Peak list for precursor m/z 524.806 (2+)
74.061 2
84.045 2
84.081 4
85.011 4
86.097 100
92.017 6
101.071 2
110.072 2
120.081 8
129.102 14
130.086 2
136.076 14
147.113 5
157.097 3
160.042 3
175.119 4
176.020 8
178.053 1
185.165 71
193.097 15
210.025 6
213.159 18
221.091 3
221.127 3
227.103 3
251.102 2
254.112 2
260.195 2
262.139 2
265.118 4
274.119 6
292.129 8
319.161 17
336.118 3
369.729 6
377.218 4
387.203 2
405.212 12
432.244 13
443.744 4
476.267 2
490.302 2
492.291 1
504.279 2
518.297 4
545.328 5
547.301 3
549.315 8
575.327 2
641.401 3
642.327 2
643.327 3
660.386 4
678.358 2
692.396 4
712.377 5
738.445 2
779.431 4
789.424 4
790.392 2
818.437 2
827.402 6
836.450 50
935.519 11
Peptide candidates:
- IVGSFLIGDK (near certain)
PTMs: none
Molecular formula: C49H81N11O14
Matched intensity: 69%
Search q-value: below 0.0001
Taxon: Drosophila melanogaster
Observed mass: 1047.597 Da
Explained peaks:
84.081 → immonium K-17
86.097 → immonium L/I
120.081 → immonium F
129.102 → y1-18
130.086 → y1-17
147.113 → y1
157.097 → internal VG
185.165 → a2
213.159 → b2
262.139 → y2
274.119 → internal GSF-18
292.129 → internal GSF
319.161 → y3
405.212 → internal GSFL
432.244 → y4
504.279 → b5
545.328 → y5
692.396 → y6
779.431 → y7
818.437 → y8-18
836.450 → y8
935.519 → y9

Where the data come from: Origin (species): Drosophila melanogaster. Recorded for this sample: material: whole larvae lysate; extract: anti-Myc immunoprecipitation. Proteolysis: trypsin. MS instrument: Q Exactive.